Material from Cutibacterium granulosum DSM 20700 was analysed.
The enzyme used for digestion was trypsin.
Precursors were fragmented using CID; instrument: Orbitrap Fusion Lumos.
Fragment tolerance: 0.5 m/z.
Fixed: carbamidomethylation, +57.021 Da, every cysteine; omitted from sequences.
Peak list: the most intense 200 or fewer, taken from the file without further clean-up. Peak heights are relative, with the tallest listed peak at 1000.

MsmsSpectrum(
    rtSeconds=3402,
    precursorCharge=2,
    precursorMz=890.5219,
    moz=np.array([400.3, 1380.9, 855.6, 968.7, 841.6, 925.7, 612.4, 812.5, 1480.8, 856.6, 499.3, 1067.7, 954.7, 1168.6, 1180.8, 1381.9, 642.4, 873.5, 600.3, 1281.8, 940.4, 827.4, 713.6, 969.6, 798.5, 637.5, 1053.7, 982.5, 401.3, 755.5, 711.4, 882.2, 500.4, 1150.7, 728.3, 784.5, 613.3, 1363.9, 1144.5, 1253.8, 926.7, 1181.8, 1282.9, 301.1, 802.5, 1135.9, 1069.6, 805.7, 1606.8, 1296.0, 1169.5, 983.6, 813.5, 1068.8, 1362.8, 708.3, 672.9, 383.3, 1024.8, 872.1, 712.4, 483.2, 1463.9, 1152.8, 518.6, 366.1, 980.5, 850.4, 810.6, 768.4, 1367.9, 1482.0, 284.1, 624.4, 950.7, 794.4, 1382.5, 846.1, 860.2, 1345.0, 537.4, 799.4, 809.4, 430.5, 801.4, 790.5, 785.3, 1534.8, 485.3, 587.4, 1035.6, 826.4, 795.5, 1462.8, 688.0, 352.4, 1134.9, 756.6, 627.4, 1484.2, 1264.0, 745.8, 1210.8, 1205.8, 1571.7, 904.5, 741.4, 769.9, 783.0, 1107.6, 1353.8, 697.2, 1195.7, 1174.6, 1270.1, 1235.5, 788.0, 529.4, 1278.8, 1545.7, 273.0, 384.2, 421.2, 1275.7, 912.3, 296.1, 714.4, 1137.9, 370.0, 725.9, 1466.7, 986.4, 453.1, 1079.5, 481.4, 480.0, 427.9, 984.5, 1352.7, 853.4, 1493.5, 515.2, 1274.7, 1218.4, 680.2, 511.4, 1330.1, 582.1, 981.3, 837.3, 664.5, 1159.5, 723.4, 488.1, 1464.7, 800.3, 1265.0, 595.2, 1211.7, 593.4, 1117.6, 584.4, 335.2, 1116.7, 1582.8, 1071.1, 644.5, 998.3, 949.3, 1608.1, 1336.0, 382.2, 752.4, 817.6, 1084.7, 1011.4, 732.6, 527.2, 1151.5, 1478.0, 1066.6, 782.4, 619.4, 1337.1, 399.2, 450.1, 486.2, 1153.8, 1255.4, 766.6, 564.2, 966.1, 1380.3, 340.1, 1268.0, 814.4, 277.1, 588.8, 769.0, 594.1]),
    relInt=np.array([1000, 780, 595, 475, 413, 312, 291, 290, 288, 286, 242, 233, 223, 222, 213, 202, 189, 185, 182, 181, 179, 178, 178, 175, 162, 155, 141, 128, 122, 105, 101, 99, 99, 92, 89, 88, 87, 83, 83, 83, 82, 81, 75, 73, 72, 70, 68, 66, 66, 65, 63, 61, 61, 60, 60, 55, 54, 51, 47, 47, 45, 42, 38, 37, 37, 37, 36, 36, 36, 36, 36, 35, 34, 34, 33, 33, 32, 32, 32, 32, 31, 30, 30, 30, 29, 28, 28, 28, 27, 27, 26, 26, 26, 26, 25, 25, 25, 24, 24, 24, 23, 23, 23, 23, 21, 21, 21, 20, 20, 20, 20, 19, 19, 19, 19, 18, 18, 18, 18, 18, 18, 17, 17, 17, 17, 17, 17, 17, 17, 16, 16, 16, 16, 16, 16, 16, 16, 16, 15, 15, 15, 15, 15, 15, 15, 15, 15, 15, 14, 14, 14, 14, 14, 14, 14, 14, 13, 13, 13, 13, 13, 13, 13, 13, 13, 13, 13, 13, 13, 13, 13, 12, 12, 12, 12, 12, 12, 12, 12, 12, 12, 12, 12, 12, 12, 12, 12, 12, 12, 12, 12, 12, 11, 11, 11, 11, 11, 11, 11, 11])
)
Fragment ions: 400.3 y4+, 499.3 y5+ +V, 612.4 y6+ +L, 711.4 y7+ +V, 798.5 y8+ +S, 855.6 y9+ +G, 968.7 y10+ +I, 1067.7 y11+ +V, 1180.8 y12+ +L, 485.3 b5+, 600.3 b6+ +D, 713.6 b7+ +L, 812.5 b8+ +V, 925.7 b9+ +I, 982.5 b10+ +G, 1069.6 b11+ +S, 1168.6 b12+ +V, 1281.8 b13+ +L, 1380.9 b14+ +V, 1534.8 b16+ +PG, 383.3 y4-NH3+, 950.7 y10-H2O+, 1463.9 y15-H2O+, 794.4 b8-H2O+, 1150.7 b12-H2O+, 1362.8 b14-H2O+, 784.5 a8+, 1253.8 a13+, 384.2 y4-NH3+ 13C, 401.3 y4+ 13C, 486.2 b5+ 13C, 500.4 y5+ 13C, 613.3 y6+ 13C, 712.4 y7+ 13C, 799.4 y8+ 13C, 813.5 b8+ 13C, 856.6 y9+ 13C, 926.7 b9+ 13C, 969.6 y10+ 13C, 983.6 b10+ 13C, 1068.8 y11+ 13C, 1151.5 b12-H2O+ 13C, 1169.5 b12+ 13C, 1181.8 y12+ 13C, 1282.9 b13+ 13C, 1381.9 b14+ 13C
Best candidate: AVKDADLVIGSVLVPGAR (prob. 99%)
Error: +2.1 ppm | Explained intensity: 58% | Backbone bonds with an ion: 11 of 17 | Species: Cutibacterium granulosum | Order taken from the database: A1-A5, P15-G16, A17-R18